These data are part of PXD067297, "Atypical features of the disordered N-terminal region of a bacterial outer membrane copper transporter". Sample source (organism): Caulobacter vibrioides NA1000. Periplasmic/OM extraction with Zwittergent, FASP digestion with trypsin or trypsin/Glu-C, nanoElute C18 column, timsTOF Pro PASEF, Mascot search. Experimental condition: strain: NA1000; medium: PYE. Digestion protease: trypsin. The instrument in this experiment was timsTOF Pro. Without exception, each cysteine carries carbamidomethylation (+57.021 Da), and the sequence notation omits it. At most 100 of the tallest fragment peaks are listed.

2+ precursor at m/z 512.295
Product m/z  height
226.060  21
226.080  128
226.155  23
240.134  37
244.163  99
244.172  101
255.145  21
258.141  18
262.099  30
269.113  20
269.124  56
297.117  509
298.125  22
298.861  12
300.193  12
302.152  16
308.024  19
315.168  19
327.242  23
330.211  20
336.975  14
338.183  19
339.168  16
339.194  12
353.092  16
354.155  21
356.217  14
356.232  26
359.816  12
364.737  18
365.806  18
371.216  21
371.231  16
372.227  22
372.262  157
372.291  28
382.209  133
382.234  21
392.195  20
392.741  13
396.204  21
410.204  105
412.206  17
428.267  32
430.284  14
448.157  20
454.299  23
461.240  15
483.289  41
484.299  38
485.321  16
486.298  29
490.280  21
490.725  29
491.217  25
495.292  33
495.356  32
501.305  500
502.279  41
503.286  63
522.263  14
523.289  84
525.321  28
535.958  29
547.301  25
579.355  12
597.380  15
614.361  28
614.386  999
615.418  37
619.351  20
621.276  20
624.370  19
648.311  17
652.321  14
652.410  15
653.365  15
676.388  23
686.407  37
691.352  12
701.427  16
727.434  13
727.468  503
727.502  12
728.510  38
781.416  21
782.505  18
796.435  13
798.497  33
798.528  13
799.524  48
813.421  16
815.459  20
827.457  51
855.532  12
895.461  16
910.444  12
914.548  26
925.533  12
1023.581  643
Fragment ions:
226.080 b3
226.155 y2-H2O
244.163 y2
269.124 a4
297.117 b4
339.168 N[Ammonia-loss]GAL internal
356.217 LIE internal
372.262 y3
382.209 b8-NH3^2+
392.195 b5-H2O
410.204 b5
428.267 y8^2+
483.289 y4-H2O
495.292 a6
501.305 y4
503.286 prec-H2O^2+
523.289 b6
614.386 y5
652.321 b7
727.468 y6
798.497 y7
855.532 y8
1023.581 prec
Putative peptide: AN[Ammonia-loss]GALIEKPK - likely, 75% or none of these - unlikely, 25%